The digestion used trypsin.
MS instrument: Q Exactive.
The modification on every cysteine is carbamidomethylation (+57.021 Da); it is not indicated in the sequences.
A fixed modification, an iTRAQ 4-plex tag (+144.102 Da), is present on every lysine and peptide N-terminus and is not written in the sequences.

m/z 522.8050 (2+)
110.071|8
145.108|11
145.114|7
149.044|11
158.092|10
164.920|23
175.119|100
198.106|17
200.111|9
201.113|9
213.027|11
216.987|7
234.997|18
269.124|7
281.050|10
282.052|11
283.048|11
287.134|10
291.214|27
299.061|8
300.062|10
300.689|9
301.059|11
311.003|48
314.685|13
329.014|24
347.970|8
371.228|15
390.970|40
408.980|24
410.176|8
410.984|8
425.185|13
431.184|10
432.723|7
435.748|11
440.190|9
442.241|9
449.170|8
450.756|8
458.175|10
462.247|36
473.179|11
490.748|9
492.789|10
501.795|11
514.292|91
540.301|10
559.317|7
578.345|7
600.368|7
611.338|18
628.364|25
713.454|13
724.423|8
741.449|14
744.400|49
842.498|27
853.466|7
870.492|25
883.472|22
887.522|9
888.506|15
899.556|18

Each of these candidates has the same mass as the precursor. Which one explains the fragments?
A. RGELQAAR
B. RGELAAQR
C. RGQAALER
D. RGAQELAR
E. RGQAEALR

Best fit: C
Matches among the b and y ions: 5 for A, 5 for B, 9 for C, 4 for D and 5 for E.

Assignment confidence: fairly high
Assignments:
145.108  tag ion
158.092  y(1)-NH3
175.119  y(1)
287.134  y(2)-NH3
314.685  b(5)++
371.228  b(6)++
435.748  b(7)++
514.292  parent-NH3++
540.301  b(4)-NH3
559.317  y(5)
600.368  a(5)
611.338  b(5)-NH3
628.364  b(5)
713.454  a(6)
724.423  b(6)-NH3
741.449  b(6)
744.400  y(7)
842.498  a(7)
853.466  b(7)-NH3
870.492  b(7)